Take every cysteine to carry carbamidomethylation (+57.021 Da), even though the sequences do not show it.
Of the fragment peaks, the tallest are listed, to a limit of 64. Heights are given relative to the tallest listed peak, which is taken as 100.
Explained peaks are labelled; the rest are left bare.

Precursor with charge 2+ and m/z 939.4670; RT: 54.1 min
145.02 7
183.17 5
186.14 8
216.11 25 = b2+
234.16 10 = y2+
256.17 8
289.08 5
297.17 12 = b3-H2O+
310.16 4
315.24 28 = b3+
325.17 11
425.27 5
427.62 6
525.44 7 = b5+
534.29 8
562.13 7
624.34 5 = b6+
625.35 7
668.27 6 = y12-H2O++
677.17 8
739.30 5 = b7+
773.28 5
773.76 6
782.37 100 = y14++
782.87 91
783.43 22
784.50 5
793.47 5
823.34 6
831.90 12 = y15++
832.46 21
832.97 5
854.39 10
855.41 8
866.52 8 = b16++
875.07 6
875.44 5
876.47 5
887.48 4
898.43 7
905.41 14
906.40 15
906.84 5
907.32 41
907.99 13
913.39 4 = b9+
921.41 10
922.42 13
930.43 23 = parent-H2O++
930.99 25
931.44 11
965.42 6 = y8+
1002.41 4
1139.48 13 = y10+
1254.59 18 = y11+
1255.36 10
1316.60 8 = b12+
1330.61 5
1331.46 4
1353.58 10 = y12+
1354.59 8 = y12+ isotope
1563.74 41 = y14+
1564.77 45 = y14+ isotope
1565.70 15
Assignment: SKVPLVDSSCKDQAESK
Probability: 0.99
Chemical formula: C77H132N22O30S
Calculated monoisotopic mass: 1876.9200 Da
Intensity explained: 45%
Bond coverage: 9 of 16
From protein: Melanoma-associated antigen B4 (Mageb4, A2A9R3)
Position in protein: 395-411
Residues whose order the peaks leave open: S1-K2, P4-L5, C10-D12, Q13-E15

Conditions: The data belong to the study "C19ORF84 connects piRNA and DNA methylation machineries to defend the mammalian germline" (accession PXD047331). Organism of origin: Mus musculus. Protease used: trypsin. The mass spectrometer used was Orbitrap Fusion Lumos, with HCD as the fragmentation method. Fragment tolerance: 0.5 m/z.